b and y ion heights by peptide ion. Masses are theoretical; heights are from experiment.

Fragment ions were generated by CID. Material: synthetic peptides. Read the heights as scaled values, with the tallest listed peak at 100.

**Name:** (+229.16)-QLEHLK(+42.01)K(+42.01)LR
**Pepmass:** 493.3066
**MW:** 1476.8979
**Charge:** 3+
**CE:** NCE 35
peak(175.119, 5) (y1)
peak(229.658, 3) (y3²⁺)
peak(288.203, 6) (y2)
peak(314.711, 3) (y4²⁺)
peak(358.229, 5) (b1)
peak(369.211, 100) (b4²⁺)
peak(371.253, 39) (y5²⁺)
peak(425.753, 13) (b5²⁺)
peak(439.782, 39) (y6²⁺)
peak(458.309, 28) (y3)
peak(471.313, 14) (b2)
peak(510.806, 11) (b6²⁺)
peak(595.858, 11) (b7²⁺)
peak(600.355, 51) (b3)
peak(628.414, 53) (y4)
peak(652.400, 11) (b8²⁺)
peak(737.414, 27) (b4)
peak(741.498, 41) (y5)
peak(850.498, 1) (b5)
peak(878.557, 2) (y6)

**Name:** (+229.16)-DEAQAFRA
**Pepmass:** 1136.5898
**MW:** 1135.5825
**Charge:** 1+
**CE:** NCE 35
peak(345.197, 1) (b1)
peak(464.262, 1) (y4)
peak(474.240, 2) (b2)
peak(545.277, 1) (b3)
peak(592.320, 3) (y5)
peak(663.357, 21) (y6)
peak(673.335, 7) (b4)
peak(744.373, 6) (b5)
peak(792.400, 100) (y7)
peak(891.441, 7) (b6)
peak(1047.542, 17) (b7)

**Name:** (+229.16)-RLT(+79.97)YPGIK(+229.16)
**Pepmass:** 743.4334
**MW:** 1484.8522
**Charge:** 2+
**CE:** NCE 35
peak(376.276, 20) (y1)
peak(386.271, 12) (b1)
peak(489.360, 6) (y2)
peak(499.355, 7) (b2)
peak(546.381, 4) (y3)
peak(555.799, 6) (b7²⁺)
peak(643.434, 93) (y4)
peak(680.369, 32) (b3)
peak(806.497, 100) (y5)
peak(843.433, 18) (b4)
peak(987.511, 3) (y6)
peak(997.507, 2) (b6)
peak(1100.595, 2) (y7)
peak(1110.591, 8) (b7)

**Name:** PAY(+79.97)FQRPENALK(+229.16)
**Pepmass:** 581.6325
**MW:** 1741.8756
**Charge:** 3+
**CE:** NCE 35
peak(376.276, 19) (y1)
peak(402.245, 1) (y5²⁺)
peak(412.127, 8) (b3)
peak(422.181, 6) (b6²⁺)
peak(450.771, 6) (y6²⁺)
peak(470.707, 3) (b7²⁺)
peak(489.360, 10) (y2)
peak(528.822, 20) (y7²⁺)
peak(535.229, 10) (b8²⁺)
peak(559.195, 9) (b4)
peak(560.397, 100) (y3)
peak(592.250, 9) (b9²⁺)
peak(592.851, 3) (y8²⁺)
peak(627.769, 8) (b10²⁺)
peak(666.385, 19) (y9²⁺)
peak(674.440, 7) (y4)
peak(684.311, 5) (b11²⁺)
peak(687.254, 4) (b5)
peak(787.900, 63) (y10²⁺)
peak(803.482, 1) (y5)
peak(823.419, 24) (y11²⁺)
peak(843.355, 5) (b6)
peak(900.535, 8) (y6)

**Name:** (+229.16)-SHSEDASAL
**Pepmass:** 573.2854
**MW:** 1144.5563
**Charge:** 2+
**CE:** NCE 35
peak(290.171, 3) (y3)
peak(393.185, 21) (b5²⁺)
peak(415.188, 3) (y8²⁺)
peak(428.704, 100) (b6²⁺)
peak(454.261, 10) (b2)
peak(472.220, 97) (b7²⁺)
peak(507.738, 97) (b8²⁺)
peak(541.293, 10) (b3)
peak(670.336, 7) (b4)
peak(785.363, 10) (b5)
peak(856.400, 21) (b6)
peak(943.432, 7) (b7)

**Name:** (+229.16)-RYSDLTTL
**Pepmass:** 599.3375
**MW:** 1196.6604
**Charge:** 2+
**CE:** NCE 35
peak(233.150, 7) (y2)
peak(376.200, 100) (b4²⁺)
peak(386.271, 3) (b1)
peak(432.742, 12) (b5²⁺)
peak(447.281, 1) (y4)
peak(483.266, 26) (b6²⁺)
peak(533.790, 29) (b7²⁺)
peak(549.335, 3) (b2)
peak(636.367, 2) (b3)
peak(751.394, 15) (b4)
peak(864.478, 8) (b5)
peak(965.525, 11) (b6)
peak(1066.573, 2) (b7)

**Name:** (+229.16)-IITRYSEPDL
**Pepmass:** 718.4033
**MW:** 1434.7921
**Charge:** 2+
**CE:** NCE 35
peak(343.254, 4) (b1)
peak(344.182, 5) (y3)
peak(456.338, 3) (b2)
peak(482.295, 3) (b6²⁺)
peak(547.280, 36) (y9²⁺)
peak(557.386, 1) (b3)
peak(595.343, 5) (b8²⁺)
peak(652.856, 100) (b9²⁺)
peak(963.582, 1) (b6)
peak(980.468, 3) (y8)
peak(1092.625, 6) (b7)
peak(1093.552, 10) (y9)

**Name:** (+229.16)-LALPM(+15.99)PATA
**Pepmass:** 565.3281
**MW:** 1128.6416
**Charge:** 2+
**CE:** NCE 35
peak(191.103, 3) (y2)
peak(343.254, 46) (b1)
peak(359.193, 32) (y4)
peak(414.291, 32) (b2)
peak(527.375, 30) (b3)
peak(603.281, 19) (y6)
peak(716.365, 51) (y7)
peak(771.464, 86) (b5)
peak(787.402, 100) (y8)
peak(939.553, 11) (b7)

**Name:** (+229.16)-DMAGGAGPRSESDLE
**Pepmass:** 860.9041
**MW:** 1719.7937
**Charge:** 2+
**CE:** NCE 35
peak(345.197, 11) (b1)
peak(476.238, 3) (b2)
peak(521.769, 3) (b9²⁺)
peak(530.749, 1) (y10²⁺)
peak(547.275, 6) (b3)
peak(565.285, 2) (b10²⁺)
peak(604.296, 2) (b4)
peak(629.806, 8) (b11²⁺)
peak(661.318, 4) (b5)
peak(673.322, 3) (b12²⁺)
peak(688.809, 8) (y14²⁺)
peak(730.836, 100) (b13²⁺)
peak(732.355, 8) (b6)
peak(787.378, 30) (b14²⁺)
peak(789.376, 5) (b7)
peak(835.379, 1) (y7)
peak(886.429, 1) (b8)
peak(932.432, 1) (y8)
peak(989.453, 3) (y9)
peak(1060.491, 3) (y10)
peak(1117.512, 3) (y11)
peak(1174.533, 5) (y12)
peak(1245.571, 3) (y13)
peak(1376.611, 13) (y14)

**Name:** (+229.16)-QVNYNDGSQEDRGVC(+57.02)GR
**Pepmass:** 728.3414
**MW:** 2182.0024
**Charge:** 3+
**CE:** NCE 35
peak(352.685, 36) (y6²⁺)
peak(358.229, 8) (b1)
peak(392.171, 4) (y3)
peak(410.198, 11) (y7²⁺)
peak(457.297, 6) (b2)
peak(474.719, 2) (y8²⁺)
peak(491.239, 2) (y4)
peak(538.749, 4) (y9²⁺)
peak(548.261, 8) (y5)
peak(571.340, 7) (b3)
peak(582.265, 2) (y10²⁺)
peak(610.775, 100) (y11²⁺)
peak(668.289, 5) (y12²⁺)
peak(704.362, 4) (y6)
peak(734.403, 2) (b4)
peak(806.842, 5) (y14²⁺)
peak(818.382, 4) (b12²⁺)
peak(819.389, 1) (y7)
peak(846.892, 3) (b13²⁺)
peak(848.446, 5) (b5)
peak(863.864, 6) (y15²⁺)
peak(896.427, 7) (b14²⁺)
peak(913.398, 13) (y16²⁺)
peak(963.473, 54) (b6)
peak(976.442, 2) (b15²⁺)
peak(1004.953, 9) (b16²⁺)
peak(1020.495, 1) (b7)
peak(1107.527, 2) (b8)
peak(1220.544, 2) (y11)
peak(1364.628, 3) (b10)
peak(1479.655, 7) (b11)

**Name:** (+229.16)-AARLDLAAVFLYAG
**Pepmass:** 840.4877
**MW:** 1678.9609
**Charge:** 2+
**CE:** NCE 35
peak(470.793, 2) (b7²⁺)
peak(506.311, 6) (b8²⁺)
peak(555.845, 19) (b9²⁺)
peak(570.292, 2) (y5)
peak(629.379, 51) (b10²⁺)
peak(685.922, 100) (b11²⁺)
peak(690.388, 4) (y13²⁺)
peak(740.398, 6) (y7)
peak(756.457, 9) (b5)
peak(767.453, 83) (b12²⁺)
peak(802.972, 68) (b13²⁺)
peak(811.435, 9) (y8)
peak(869.541, 4) (b6)
peak(940.578, 2) (b7)
peak(1011.615, 4) (b8)
peak(1110.683, 9) (b9)
peak(1257.752, 4) (b10)
peak(1370.836, 6) (b11)

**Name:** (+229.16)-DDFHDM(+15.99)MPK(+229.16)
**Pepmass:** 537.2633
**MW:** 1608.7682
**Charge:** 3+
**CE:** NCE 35
peak(237.168, 2) (y2²⁺)
peak(345.197, 3) (b1)
peak(372.679, 6) (b4²⁺)
peak(376.276, 24) (y1)
peak(430.193, 47) (b5²⁺)
peak(433.719, 5) (y5²⁺)
peak(460.224, 73) (b2)
peak(473.328, 100) (y2)
peak(502.249, 8) (y6²⁺)
peak(503.711, 61) (b6²⁺)
peak(569.231, 27) (b7²⁺)
peak(575.783, 83) (y7²⁺)
peak(604.369, 18) (y3)
peak(607.292, 11) (b3)
peak(617.757, 8) (b8²⁺)
peak(633.296, 6) (y8²⁺)
peak(744.351, 9) (b4)
peak(751.404, 8) (y4)
peak(859.378, 3) (b5)
peak(866.431, 8) (y5)

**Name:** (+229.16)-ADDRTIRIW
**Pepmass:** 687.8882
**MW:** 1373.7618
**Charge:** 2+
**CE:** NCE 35
peak(416.234, 64) (b2)
peak(422.761, 18) (y6²⁺)
peak(480.275, 36) (y7²⁺)
peak(529.301, 45) (b7²⁺)
peak(531.261, 64) (b3)
peak(585.843, 100) (b8²⁺)
peak(587.366, 64) (y4)
peak(844.515, 36) (y6)
peak(959.542, 27) (y7)